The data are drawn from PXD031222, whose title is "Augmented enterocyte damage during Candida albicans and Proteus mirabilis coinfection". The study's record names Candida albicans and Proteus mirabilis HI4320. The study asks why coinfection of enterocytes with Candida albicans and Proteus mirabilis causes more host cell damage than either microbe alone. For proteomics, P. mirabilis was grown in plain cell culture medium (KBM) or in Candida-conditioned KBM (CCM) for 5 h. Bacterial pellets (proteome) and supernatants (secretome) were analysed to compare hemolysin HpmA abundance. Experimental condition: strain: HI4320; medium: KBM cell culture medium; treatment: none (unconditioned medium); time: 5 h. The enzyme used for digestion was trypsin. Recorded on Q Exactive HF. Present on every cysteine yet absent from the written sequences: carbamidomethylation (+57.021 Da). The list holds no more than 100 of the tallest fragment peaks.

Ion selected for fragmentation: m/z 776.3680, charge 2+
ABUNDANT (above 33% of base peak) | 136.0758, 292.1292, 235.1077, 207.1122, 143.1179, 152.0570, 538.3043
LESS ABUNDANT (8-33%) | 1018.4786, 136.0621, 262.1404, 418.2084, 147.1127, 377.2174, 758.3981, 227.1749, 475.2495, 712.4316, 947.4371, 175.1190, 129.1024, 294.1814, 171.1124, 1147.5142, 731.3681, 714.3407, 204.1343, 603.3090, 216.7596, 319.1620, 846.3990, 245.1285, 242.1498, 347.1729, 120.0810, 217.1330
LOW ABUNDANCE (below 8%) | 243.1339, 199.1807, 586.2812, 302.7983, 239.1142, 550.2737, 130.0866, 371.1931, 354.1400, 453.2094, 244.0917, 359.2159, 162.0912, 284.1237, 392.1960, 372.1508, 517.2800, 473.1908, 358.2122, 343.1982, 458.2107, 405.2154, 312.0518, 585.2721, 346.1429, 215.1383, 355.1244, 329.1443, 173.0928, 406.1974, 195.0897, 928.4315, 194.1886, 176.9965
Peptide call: YAGIEATDQQNVDK - 99%
Mods: none | Molecular formula: C65H102N18O26 | Theoretical neutral mass: 1550.7213 Da | Share of listed intensity explained: 60% | Bond coverage: 11 of 13 | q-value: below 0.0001 | Source protein: dITP/XTP pyrophosphatase (PMI0333, B4EUR5) | Protein's organism: Proteus mirabilis | Precursor neutral mass: 1550.721 Da | Order not fixed by the main ion series: Y1-A2, N11-V12
Peak labels: 147.1127 = y1, 262.1404 = y2, 475.2495 = y4, 603.3090 = y5, 731.3681 = y6, 846.3990 = y7, 947.4371 = y8, 1018.4786 = y9, 1147.5142 = y10, 235.1077 = b2, 292.1292 = b3, 405.2154 = b4, 129.1024 = y1-18, 130.0866 = y1-17, 343.1982 = y3-18, 586.2812 = y5-17, 714.3407 = y6-17, 207.1122 = a2, 377.2174 = a4, 143.1179 = internal GI-28, 171.1124 = internal GI, 173.0928 = internal AT, 215.1383 = internal IE-28, 242.1498 = internal AGI, 243.1339 = internal IE, 244.0917 = internal DQ, 329.1443 = internal NVD, 371.1931 = internal AGIE, 372.1508 = internal DQQ, 136.0758 = imm(Y)